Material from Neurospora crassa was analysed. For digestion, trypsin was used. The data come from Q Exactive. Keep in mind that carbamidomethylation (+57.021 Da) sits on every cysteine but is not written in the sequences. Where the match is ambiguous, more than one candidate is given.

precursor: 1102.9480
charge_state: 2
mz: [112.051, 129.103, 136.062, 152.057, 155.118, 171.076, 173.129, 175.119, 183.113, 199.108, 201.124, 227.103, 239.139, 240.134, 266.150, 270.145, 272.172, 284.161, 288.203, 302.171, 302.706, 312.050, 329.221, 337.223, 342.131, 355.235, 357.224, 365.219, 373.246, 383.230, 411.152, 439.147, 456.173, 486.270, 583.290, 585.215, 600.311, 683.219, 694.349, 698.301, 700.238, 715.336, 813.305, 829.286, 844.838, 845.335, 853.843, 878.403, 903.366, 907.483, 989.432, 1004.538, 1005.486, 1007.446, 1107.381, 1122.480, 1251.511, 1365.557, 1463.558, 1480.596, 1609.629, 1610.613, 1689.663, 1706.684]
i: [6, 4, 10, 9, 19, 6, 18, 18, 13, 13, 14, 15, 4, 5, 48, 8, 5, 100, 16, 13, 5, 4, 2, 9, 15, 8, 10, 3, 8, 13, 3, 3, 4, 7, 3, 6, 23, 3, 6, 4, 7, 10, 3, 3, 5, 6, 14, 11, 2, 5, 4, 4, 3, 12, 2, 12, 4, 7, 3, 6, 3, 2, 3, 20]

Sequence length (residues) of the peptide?
Residue count: 18.

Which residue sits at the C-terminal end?
Arginine, written R.

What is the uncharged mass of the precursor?
2203.881 Da, i.e. (m/z − 1.00728) × 2.

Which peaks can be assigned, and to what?
a2+ 173.129; y1+ 175.119; b2-H2O+ 183.113; int. PE-CO 199.108; b2+ 201.124; int. PE 227.103; b3-H2O+ 284.161; y2+ 288.203; b3+ 302.171; int. PED 342.131; y3-H3PO4+ 357.224; b4-H2O+ 383.230; int. PEDN 456.173; y4-H3PO4+ 486.270; int. PEDNE 585.215; y5-H3PO4+ 600.311; int. PEDNED 700.238; y6-H3PO4+ 715.336; y6+ 813.305; y14-H3PO4++ 853.843; y7-H3PO4+ 878.403; y8-H3PO4+ 1007.446; y9-H3PO4+ 1122.480; y10-H3PO4+ 1251.511; y11-H3PO4+ 1365.557; y12-H3PO4+ 1480.596; y13-H3PO4+ 1609.629; y14-H3PO4+ 1706.684

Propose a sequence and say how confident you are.
1) ISTVPEDNEDEYDNES[Phospho]IR: 0.99

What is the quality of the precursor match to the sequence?
That is an error of +0.9 ppm, since the calculated m/z is 1102.9470.

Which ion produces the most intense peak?
Ion: b3-H2O+. m/z: 284.161. Corresponds to the first 3 residues (IST), charge 1+ after loss of water.